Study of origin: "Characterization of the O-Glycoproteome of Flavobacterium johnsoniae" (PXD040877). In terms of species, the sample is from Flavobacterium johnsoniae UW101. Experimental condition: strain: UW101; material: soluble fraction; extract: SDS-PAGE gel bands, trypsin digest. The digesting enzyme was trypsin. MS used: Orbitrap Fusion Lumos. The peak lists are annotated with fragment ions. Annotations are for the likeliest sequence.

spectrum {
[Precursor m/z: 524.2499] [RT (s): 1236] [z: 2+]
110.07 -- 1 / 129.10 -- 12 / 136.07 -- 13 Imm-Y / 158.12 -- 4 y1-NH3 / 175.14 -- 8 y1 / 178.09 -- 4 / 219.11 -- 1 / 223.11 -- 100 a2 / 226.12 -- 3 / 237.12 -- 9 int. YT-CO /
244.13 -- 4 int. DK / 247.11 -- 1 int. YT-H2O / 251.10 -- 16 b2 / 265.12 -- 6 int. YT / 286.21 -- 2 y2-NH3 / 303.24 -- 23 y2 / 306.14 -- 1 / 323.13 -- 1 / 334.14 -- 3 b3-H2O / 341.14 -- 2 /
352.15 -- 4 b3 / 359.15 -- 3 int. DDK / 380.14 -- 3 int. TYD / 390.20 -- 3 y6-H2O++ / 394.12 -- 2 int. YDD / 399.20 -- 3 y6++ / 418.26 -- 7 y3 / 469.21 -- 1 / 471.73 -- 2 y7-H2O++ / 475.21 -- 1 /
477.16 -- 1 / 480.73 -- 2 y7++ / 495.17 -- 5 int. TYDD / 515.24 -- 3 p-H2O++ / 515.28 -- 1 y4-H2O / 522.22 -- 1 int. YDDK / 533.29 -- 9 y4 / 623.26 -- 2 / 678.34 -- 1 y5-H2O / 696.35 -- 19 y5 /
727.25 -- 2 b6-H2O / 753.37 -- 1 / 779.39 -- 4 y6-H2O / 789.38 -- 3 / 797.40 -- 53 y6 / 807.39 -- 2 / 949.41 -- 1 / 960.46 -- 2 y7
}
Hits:
- SYTYDDKK[+28.0313] [likely]
- SYTYDDK[+28.0313]K [long shot]
The site of the modification is ambiguous.
Protein's organism: Flavobacterium johnsoniae